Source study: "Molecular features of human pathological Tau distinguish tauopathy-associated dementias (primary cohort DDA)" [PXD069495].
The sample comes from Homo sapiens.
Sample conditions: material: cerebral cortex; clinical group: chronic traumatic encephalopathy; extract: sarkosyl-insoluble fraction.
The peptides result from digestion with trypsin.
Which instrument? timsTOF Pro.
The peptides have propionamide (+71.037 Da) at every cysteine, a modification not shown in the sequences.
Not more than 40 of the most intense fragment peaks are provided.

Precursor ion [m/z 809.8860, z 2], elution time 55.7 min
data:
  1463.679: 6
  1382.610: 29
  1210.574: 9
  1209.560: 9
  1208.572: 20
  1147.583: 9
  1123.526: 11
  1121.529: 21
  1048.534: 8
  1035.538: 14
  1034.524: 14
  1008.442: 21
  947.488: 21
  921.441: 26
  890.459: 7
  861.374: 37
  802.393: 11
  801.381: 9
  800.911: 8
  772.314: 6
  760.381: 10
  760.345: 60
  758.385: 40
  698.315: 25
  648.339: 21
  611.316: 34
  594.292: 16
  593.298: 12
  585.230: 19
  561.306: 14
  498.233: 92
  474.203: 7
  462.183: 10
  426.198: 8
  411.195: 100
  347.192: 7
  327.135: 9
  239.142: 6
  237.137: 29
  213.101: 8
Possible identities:
* VHCCLYFISPTGH, 0.99
Modified residues: only the fixed ones; Molecular formula: C73H107N19O19S2; Calculated mass: 1617.7432 Da; Mass error: +8.8 ppm; Share of listed intensity explained: 74%; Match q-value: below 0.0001; Protein's organism: Homo sapiens; Observed mass: 1617.757 Da; Termini: one end was not made by the enzyme; Order taken from the database: P10-T11
Annotation:
- y2, 213.101
- b2, 237.137
- y4, 411.195
- int. CCL, 462.183
- y5, 498.233
- b4, 585.230
- y6-H2O, 593.298
- y6, 611.316
- b5, 698.315
- y7, 758.385
- y12 2+, 760.345
- precursor-NH3 2+, 801.381
- b6, 861.374
- y8, 921.441
- b7, 1008.442
- y9, 1034.524
- b8, 1121.529
- b9, 1208.572
- y11, 1382.610
- b12, 1463.679